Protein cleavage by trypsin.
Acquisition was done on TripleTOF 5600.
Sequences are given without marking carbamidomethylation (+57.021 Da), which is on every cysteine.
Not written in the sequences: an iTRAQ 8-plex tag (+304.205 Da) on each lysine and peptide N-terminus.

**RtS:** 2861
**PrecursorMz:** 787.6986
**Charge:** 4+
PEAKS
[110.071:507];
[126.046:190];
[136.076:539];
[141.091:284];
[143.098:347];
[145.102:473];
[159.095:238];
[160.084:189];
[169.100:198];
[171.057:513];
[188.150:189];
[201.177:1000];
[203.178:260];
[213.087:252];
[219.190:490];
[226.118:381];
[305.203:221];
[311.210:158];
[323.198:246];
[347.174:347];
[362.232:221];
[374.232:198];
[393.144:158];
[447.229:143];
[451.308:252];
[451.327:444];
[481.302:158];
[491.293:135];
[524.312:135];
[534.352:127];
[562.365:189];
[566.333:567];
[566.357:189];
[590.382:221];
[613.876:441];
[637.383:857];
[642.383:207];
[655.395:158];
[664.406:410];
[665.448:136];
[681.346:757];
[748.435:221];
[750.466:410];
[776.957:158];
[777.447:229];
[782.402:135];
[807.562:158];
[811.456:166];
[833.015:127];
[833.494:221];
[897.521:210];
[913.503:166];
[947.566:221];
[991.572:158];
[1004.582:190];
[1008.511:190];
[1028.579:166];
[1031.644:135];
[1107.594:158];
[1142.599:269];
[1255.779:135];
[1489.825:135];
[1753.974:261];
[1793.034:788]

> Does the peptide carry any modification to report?
None to report.

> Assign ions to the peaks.
451.327 → y1 +K
637.383 → y3 +AD
750.466 → y4 +L
1142.599 → y7 +NDY
362.232 → b1 +G
566.333 → b3 +FG
681.346 → b4 +D
613.876 → b6^2+ +LK
664.406 → b7^2+ +T
748.435 → b9^2+ +PA
776.957 → b10^2+ +G
833.494 → b11^2+ +L
897.521 → b12^2+ +Q
491.293 → b2-H2O
655.395 → b7-H2O^2+
481.302 → a2
226.118 → internal-PAG
393.144 → internal-NDY
136.076 → Imm-Y

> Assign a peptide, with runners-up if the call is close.
GFGDLKTPAGLQVLNDYLADK - 0.99